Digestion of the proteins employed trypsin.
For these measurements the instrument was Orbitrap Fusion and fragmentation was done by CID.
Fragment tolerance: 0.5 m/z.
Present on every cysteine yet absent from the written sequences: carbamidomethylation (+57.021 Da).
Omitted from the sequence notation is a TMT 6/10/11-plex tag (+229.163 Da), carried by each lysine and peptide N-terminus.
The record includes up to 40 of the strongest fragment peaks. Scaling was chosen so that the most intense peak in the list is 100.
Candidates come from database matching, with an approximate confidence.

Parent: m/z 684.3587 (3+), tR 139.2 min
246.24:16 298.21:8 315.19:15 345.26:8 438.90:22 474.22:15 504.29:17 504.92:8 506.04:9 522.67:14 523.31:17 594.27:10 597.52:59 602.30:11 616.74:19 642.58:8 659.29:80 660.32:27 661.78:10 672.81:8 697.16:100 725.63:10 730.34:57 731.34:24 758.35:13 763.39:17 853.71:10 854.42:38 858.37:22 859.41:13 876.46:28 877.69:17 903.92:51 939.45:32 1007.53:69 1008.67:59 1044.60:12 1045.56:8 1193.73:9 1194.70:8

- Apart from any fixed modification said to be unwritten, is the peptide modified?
  No modifications to list.

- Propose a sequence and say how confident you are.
  1. YIQELMWQAGQEVAR, almost certain

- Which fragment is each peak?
  - 246.24: y2
- 345.26: y3
- 438.90: b5^2+
- 474.22: y4
- 504.29: b6^2+
- 522.67: y9^2+
- 597.52: b7^2+
- 602.30: y5
- 659.29: y6
- 660.32: y6 iso1
- 661.78: b8^2+
- 697.16: b9^2+
- 725.63: b10^2+
- 730.34: y7
- 731.34: y7 iso1
- 763.39: b4
- 854.42: b12^2+
- 858.37: y8
- 876.46: b5
- 903.92: b13^2+
- 939.45: b14^2+
- 1007.53: b6
- 1044.60: y9
- 1045.56: y9 iso1

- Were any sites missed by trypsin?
  Missed cleavages: none.

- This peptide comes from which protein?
  Hercynylcysteine sulfoxide lyase (PAPYR_1008, A0ABQ8UU57), residues 327 to 341.

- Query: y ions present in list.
  y2, y3, y4, y5, y6, y7, y8 and y9.

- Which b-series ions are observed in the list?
  b4, b5, b6, b7, b8, b9, b10, b12, b13 and b14.